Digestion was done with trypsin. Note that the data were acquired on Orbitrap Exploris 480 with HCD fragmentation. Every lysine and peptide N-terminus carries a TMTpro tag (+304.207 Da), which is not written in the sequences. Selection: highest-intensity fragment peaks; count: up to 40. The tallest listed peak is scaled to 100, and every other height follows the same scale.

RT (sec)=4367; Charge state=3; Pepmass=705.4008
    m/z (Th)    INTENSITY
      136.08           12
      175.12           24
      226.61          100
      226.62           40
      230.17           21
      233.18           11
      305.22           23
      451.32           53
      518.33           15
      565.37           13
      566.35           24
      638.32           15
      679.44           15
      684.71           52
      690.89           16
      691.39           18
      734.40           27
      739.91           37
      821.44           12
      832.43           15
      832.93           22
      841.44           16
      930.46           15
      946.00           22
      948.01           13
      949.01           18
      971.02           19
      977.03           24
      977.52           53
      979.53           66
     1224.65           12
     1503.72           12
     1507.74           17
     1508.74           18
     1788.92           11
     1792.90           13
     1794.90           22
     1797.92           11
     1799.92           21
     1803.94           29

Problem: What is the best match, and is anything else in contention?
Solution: NVTDSLRESEIDK (prob. 90%)

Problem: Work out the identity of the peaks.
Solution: whole tag (305.22), y1 (451.32), b2 (518.33), y2 (566.35), y3 (679.44), y9 2+ (690.89), y9 2+ isotope (691.39), b4 (734.40), b5 (821.44), b12 2+ (832.43), b12 2+ isotope (832.93)

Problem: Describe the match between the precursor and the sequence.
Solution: That is an error of +13.9 ppm, since the calculated m/z is 705.3910.

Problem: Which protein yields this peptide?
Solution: Oxysterol-binding protein-related protein 11 (Osbpl11, Q8CI95), residues 685 to 697.

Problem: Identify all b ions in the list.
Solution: b2, b4, b5 and b12.